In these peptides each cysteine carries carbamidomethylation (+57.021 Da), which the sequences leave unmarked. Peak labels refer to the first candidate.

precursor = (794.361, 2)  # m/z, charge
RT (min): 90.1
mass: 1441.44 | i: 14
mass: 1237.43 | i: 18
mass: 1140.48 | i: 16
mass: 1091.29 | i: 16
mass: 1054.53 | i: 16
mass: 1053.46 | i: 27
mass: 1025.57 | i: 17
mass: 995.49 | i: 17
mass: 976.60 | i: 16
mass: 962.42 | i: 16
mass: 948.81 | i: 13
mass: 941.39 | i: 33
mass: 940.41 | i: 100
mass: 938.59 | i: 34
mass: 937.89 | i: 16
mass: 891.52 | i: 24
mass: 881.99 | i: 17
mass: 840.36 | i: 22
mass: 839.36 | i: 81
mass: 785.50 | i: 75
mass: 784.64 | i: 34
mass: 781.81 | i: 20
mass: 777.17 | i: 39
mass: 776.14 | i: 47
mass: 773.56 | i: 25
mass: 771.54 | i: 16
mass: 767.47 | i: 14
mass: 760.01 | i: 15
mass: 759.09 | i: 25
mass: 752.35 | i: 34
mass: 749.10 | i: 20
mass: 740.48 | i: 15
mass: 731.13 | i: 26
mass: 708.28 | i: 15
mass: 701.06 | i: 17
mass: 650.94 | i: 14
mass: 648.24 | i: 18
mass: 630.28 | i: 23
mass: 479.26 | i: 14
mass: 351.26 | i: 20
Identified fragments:
* 351.26 = y3 +GFK
* 479.26 = y4 +Q
* 752.35 = y6 +CL
* 839.36 = y7 +S
* 940.41 = y8 +T
* 1053.46 = y9 +L
* 1140.48 = y10 +S
* 650.94 = y11(2+) +C
* 708.28 = y12(2+) +D
* 759.09 = y13(2+) +T
* 648.24 = b6
* 1237.43 = b11
* 1441.44 = b13 +GF
* 630.28 = b6-H2O
* 785.50 = precursor-H2O(2+)
* 840.36 = y7+i
* 941.39 = y8+i
* 1054.53 = y9+i
Candidates, best first:
1. ATDCSLTSCLQGFK (99%)
Chemical formula: C65H106N18O24S2 | Intensity explained: 54% | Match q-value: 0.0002

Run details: Organism(s): Magallana gigas. The sample: material: gill mitochondria; extract: phosphoprotein-enriched mitochondrial proteins. Peptides were produced with trypsin as the protease. The fragments were produced by CID. The fragment scans are low resolution (about ±0.5 m/z).